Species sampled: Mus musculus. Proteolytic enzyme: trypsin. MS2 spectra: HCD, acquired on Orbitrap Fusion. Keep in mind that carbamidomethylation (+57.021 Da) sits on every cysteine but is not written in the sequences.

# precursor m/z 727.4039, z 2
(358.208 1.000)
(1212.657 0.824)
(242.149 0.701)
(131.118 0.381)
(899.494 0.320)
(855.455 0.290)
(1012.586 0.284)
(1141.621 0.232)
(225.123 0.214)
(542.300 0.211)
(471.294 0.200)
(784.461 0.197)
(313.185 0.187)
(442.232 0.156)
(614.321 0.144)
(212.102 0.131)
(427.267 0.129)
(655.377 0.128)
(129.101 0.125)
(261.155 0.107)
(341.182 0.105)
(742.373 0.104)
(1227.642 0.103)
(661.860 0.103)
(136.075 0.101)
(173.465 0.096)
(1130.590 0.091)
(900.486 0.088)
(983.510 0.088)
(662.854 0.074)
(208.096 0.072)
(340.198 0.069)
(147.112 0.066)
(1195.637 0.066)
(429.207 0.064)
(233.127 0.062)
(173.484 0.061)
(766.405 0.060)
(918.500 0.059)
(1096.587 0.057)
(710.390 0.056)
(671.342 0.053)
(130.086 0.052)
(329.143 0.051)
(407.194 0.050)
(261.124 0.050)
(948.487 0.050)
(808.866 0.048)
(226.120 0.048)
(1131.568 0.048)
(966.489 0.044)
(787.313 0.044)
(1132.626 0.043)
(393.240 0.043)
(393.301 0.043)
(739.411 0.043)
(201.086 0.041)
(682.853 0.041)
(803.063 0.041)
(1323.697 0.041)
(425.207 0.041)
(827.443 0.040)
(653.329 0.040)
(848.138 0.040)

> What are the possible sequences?
LQAEIDK[+114.0429]ALPNK
Match probability: 99%

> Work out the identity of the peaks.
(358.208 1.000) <y3>
(1212.657 0.824) <y10>
(242.149 0.701) <b2>
(131.118 0.381) <unassigned>
(899.494 0.320) <y7>
(855.455 0.290) <unassigned>
(1012.586 0.284) <y8>
(1141.621 0.232) <y9>
(225.123 0.214) <b2-NH3>
(542.300 0.211) <unassigned>
(471.294 0.200) <y4>
(784.461 0.197) <y6>
(313.185 0.187) <b3>
(442.232 0.156) <b4>
(614.321 0.144) <unassigned>
(212.102 0.131) <internal-PN>
(427.267 0.129) <internal-K[+114.0429]AL>
(655.377 0.128) <unassigned>
(129.101 0.125) <y1-H2O>
(261.155 0.107) <y2>
(341.182 0.105) <y3-NH3>
(742.373 0.104) <unassigned>
(1227.642 0.103) <unassigned>
(661.860 0.103) <y11-H2O 2+>
(136.075 0.101) <unassigned>
(173.465 0.096) <unassigned>
(1130.590 0.091) <unassigned>
(900.486 0.088) <unassigned>
(983.510 0.088) <b8>
(662.854 0.074) <unassigned>
(208.096 0.072) <unassigned>
(340.198 0.069) <y3-H2O>
(147.112 0.066) <y1>
(1195.637 0.066) <y10-NH3>
(429.207 0.064) <internal-DK[+114.0429]A>
(233.127 0.062) <unassigned>
(173.484 0.061) <unassigned>
(766.405 0.060) <unassigned>
(918.500 0.059) <unassigned>
(1096.587 0.057) <b9>
(710.390 0.056) <unassigned>
(671.342 0.053) <unassigned>
(130.086 0.052) <y1-NH3>
(329.143 0.051) <internal-QAE>
(407.194 0.050) <unassigned>
(261.124 0.050) <unassigned>
(948.487 0.050) <unassigned>
(808.866 0.048) <unassigned>
(226.120 0.048) <unassigned>
(1131.568 0.048) <unassigned>
(966.489 0.044) <b8-NH3>
(787.313 0.044) <unassigned>
(1132.626 0.043) <unassigned>
(393.240 0.043) <unassigned>
(393.301 0.043) <unassigned>
(739.411 0.043) <unassigned>
(201.086 0.041) <internal-AE>
(682.853 0.041) <unassigned>
(803.063 0.041) <unassigned>
(1323.697 0.041) <y11-NH3>
(425.207 0.041) <b4-NH3>
(827.443 0.040) <unassigned>
(653.329 0.040) <unassigned>
(848.138 0.040) <unassigned>

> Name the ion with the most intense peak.
m/z 358.208 corresponds to y3, i.e. the last 3 residues (PNK), charge 1+.